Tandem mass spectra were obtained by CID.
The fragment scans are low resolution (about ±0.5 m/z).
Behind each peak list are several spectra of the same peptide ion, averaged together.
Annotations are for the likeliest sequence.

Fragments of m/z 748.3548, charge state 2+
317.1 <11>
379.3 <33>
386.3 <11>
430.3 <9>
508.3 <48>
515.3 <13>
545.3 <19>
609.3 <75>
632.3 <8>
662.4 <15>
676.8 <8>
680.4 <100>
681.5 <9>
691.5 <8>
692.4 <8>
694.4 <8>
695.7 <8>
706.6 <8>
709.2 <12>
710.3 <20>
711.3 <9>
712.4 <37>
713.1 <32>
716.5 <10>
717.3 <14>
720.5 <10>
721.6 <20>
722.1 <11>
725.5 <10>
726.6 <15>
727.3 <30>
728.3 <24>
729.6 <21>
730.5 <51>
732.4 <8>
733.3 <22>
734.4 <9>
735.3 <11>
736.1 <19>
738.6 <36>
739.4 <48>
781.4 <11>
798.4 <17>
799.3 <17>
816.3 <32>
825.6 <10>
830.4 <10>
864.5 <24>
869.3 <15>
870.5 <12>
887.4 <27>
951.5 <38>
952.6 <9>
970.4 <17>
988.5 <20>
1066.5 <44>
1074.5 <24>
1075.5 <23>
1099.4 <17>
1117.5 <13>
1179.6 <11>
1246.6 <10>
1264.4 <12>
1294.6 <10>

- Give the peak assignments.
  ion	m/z
y(3) +FGR	379.3
y(4) +E	508.3
y(5) +T	609.3
y(6) +A	680.4
y(8) +LA	864.5
y(9) +S	951.5
y(10) +D	1066.5
y(11) +L	1179.6
y(12) +D	1294.6
b(3) +SND	317.1
b(4) +L	430.3
b(5) +D	545.3
b(6) +S	632.3
b(8) +LA	816.3
b(9) +A	887.4
b(10) +T	988.5
b(11) +E	1117.5
y(6)-H2O	662.4
b(7)-H2O	727.3
b(8)-H2O	798.4
b(10)-H2O	970.4
b(12)-H2O	1246.6
precursor-H2O(2+)	739.4
y(6) isotope	681.5
y(9) isotope	952.6

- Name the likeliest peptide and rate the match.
  SNDLDSLAATEFGR
Certainty: very high
Competing matches: none close

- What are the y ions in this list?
  y3, y4, y5, y6, y8, y9, y10, y11 and y12.

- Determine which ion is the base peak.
  For m/z 680.4, the assignment is y(6): the last 6 residues (ATEFGR), charge 1+.

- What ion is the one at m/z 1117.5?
  The identity of the m/z 1117.5 peak is b(11): the first 11 residues (SNDLDSLAATE), charge 1+.